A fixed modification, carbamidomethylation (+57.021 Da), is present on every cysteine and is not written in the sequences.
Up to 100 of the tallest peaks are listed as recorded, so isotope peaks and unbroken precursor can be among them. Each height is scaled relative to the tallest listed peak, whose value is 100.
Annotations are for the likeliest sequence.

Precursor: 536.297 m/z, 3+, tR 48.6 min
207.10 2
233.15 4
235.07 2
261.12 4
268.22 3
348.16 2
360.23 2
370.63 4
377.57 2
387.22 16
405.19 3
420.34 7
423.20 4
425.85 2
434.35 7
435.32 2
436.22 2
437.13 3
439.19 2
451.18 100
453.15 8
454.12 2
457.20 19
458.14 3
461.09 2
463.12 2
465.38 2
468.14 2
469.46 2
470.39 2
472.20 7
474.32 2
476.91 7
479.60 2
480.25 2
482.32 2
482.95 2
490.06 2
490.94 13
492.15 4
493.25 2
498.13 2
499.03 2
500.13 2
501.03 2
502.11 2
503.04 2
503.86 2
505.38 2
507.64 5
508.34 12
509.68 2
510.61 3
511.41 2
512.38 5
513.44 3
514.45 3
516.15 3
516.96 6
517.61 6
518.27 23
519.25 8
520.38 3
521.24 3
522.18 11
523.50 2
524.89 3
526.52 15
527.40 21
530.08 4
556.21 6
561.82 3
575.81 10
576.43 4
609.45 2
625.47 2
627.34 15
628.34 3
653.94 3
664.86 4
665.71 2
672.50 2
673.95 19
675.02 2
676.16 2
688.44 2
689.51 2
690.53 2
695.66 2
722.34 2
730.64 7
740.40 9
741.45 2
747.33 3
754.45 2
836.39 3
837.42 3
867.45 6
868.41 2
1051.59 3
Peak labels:
233.15	a2
261.12	b2
434.35	b7^2
439.19	y4-H2O
457.20	y4
458.14	y4+i
490.94	b8^2
526.52	b9^2
556.21	y5
575.81	b10^2
627.34	y6
628.34	y6+i
673.95	y12^2
740.40	y7
741.45	y7+i
754.45	b6
867.45	b7
868.41	b7+i
1051.59	b9
Peptide candidates:
#1 FLENHLLLAVPHFG: 0.99
Molecular formula: C78H115N19O18
Calculated monoisotopic mass: 1605.8667 Da
Matched intensity: 26%
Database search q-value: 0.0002
Specificity: one end was not made by the enzyme
Order taken from the database: F1-L2, E3-L6, P11-G14

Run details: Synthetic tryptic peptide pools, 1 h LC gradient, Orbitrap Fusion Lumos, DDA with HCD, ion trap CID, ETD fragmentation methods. The sample: run type: standard; material: synthetic tryptic peptide pool. The method of fragmentation was CID. Fragments were measured at unit resolution, so match them within 0.5 m/z. The sample consists of synthetic peptides.